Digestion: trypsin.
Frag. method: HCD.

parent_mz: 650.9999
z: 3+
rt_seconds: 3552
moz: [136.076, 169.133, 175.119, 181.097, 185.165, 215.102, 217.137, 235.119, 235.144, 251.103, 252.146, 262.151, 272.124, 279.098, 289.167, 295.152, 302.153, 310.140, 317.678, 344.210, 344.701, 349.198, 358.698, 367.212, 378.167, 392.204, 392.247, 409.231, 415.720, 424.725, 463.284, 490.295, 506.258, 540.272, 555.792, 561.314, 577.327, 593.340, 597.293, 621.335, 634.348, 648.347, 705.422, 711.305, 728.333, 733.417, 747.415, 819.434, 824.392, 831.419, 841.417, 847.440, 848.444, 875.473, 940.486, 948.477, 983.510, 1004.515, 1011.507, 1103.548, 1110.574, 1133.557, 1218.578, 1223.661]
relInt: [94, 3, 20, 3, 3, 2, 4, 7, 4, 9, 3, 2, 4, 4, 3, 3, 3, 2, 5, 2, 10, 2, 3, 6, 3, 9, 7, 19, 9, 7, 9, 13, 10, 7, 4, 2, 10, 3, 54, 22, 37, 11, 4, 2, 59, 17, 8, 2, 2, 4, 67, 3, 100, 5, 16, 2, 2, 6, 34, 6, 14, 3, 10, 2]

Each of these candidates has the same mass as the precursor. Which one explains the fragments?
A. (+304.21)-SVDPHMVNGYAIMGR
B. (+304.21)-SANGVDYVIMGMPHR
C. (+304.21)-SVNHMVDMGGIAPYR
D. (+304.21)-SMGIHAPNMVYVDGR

Choose B, (+304.21)-SANGVDYVIMGMPHR. The counts of b and y ions that match are 2 for A, 18 for B, 3 for C and 2 for D.

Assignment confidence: 99%
Identified fragments: 175.119 y1, 409.231 y3, 540.272 y4, 597.293 y5, 728.333 y6, 841.417 y7, 940.486 y8, 1103.548 y9, 1218.578 y10, 392.247 b1, 463.284 b2, 577.327 b3, 634.348 b4, 733.417 b5, 848.444 b6, 1011.507 b7, 1110.574 b8, 1223.661 b9, 295.152 y2-NH3, 392.204 y3-NH3, 711.305 y6-NH3, 824.392 y7-NH3, 831.419 b6-NH3, 705.422 a5, 983.510 a7, 215.102 internal VD, 235.119 internal PH, 251.103 internal DY-CO, 272.124 internal GVD, 279.098 internal DY, 302.153 internal IMG, 378.167 internal VDY, 136.076 imm(Y)